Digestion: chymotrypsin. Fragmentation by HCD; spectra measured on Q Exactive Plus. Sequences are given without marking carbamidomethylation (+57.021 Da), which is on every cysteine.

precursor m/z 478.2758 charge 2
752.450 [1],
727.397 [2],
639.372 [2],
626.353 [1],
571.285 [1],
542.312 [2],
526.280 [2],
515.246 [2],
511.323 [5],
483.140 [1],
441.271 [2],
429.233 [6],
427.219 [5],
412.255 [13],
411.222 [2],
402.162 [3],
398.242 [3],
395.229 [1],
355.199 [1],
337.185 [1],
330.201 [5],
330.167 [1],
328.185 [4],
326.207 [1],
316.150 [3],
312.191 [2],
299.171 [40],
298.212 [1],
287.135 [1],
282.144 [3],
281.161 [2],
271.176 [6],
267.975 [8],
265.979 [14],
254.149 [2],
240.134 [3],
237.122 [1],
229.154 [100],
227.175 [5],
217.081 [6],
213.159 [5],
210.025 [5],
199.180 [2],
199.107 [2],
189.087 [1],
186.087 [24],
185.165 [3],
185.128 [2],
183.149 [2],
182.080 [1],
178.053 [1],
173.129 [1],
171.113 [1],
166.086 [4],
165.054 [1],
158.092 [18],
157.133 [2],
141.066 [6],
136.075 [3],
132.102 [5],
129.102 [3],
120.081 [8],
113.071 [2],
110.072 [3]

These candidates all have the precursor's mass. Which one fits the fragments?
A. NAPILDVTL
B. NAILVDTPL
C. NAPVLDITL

Candidate B, NAILVDTPL. A count of matched b and y ions gives 2 for A, 9 for B and 2 for C.

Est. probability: 0.99
Peak labels:
y2: 229.15
b3: 299.17
b2: 186.09
a2: 158.09
b4: 412.26
int. DT: 217.08
a3: 271.18
int. LVDT: 429.23
y1: 132.10
y4-H2O: 427.22
int. LV: 213.16
y3: 330.20
int. IL: 227.18
b5: 511.32
int. LVD: 328.19
b3-NH3: 282.14
int. LV-CO: 185.17
int. VDT: 316.15
int. TP: 199.11
int. IL-CO: 199.18
b3-H2O: 281.16
b7: 727.40
int. AI-CO: 157.13
int. ILVD: 441.27
int. AI: 185.13
y6-H2O: 639.37
y3-H2O: 312.19
b6: 626.35
int. AIL: 298.21
y7-H2O: 752.45
int. TP-CO: 171.11
b4-NH3: 395.23
int. DT-CO: 189.09